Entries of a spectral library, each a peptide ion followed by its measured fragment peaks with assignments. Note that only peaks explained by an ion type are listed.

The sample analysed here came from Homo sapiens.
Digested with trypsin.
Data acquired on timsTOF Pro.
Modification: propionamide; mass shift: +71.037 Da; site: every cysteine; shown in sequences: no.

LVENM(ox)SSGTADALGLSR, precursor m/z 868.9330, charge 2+
432.254 35 y4
456.249 33 b4
545.339 23 y5
586.261 16 b5-NH3
690.319 30 b6
698.337 22 y14++
731.397 33 y7
777.357 30 b7
802.435 28 y8
812.390 26 y16++
816.360 19 b8-H2O
859.932 46 p-H2O++
860.426 55 p-NH3++
903.491 43 y9
960.497 26 y10
1047.543 43 y11
1134.567 39 y12
1281.607 27 y13
1524.687 100 y15
Est. probability: 0.99

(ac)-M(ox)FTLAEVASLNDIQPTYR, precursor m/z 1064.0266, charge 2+
420.158 26 b3-H2O
533.242 94 b4-H2O
536.289 84 y4
551.252 18 b4
622.282 20 b5
664.339 50 y5
751.333 78 b6
850.404 100 b7
921.437 57 b8
1006.487 24 y8
1103.544 21 b10-H2O
1119.579 21 y9
1277.667 19 y11
1576.796 16 y14
Est. probability: 0.99

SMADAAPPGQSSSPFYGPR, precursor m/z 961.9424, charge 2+
329.198 1 y3
387.132 1 b4-H2O
405.147 2 b4
458.173 4 b5-H2O
476.182 9 b5
529.207 6 b6-H2O
547.218 15 b6
554.264 1 y10-H2O++
644.270 3 b7
823.408 2 y7
852.908 2 y17++
910.429 2 y8
926.409 1 b10
997.462 2 y9
1100.472 1 b12
1279.608 2 y12
1280.606 2 y12 13C
1376.660 100 y13
1447.696 6 y14
Est. probability: 0.99

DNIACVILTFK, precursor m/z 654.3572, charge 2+
230.079 35 b2
294.185 6 y2
315.168 10 a3
343.163 24 b3
345.163 11 internal ACV
359.176 7 internal IAC
387.204 8 internal CVI
395.229 14 y3
397.176 5 b4-NH3
414.202 12 b4
458.243 8 internal IACV
490.301 11 y4-H2O
508.315 31 y4
621.398 34 y5
720.464 50 y6
800.400 8 b7
877.501 7 y7-NH3
894.508 100 y7
947.551 8 y8-H2O
965.551 52 y8
966.550 59 y8 13C
1078.634 17 y9
Est. probability: 0.99